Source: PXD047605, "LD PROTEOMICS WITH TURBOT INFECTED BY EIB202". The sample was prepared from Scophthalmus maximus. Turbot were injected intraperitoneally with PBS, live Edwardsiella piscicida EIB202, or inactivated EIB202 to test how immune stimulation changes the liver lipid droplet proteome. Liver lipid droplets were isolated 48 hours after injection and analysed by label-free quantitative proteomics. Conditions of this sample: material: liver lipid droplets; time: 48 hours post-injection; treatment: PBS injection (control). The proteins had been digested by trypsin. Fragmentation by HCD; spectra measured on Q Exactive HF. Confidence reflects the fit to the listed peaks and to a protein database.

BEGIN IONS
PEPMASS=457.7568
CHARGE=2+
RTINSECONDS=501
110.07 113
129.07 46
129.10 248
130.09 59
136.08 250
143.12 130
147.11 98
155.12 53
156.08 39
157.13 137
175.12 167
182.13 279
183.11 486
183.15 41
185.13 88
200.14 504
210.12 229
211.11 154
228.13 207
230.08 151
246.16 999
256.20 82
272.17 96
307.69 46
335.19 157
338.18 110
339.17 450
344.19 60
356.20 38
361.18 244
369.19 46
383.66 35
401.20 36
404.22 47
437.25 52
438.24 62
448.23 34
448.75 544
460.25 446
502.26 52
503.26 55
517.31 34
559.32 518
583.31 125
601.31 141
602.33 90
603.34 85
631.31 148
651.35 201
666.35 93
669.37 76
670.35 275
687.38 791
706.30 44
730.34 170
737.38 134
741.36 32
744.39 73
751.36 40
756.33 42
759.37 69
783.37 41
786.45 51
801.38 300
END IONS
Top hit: QVQVVDAR
How sure: 99%
Molecular formula: C38H67N13O13
Calculated mass: 913.4981 Da
Share of listed intensity explained: 58%
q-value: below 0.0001
Peak identities: 175.12 = y1; 200.14 = a2; 210.12 = b2-18; 211.11 = b2-17; 228.13 = b2; 246.16 = y2; 335.19 = y6-18^2; 338.18 = b3-18; 339.17 = b3-17; 344.19 = y6^2; 356.20 = b3; 361.18 = y3; 437.25 = b4-18; 438.24 = b4-17; 448.75 = p-18^2; 460.25 = y4; 559.32 = y5; 651.35 = b6-18; 670.35 = y6-17; 687.38 = y6; 786.45 = y7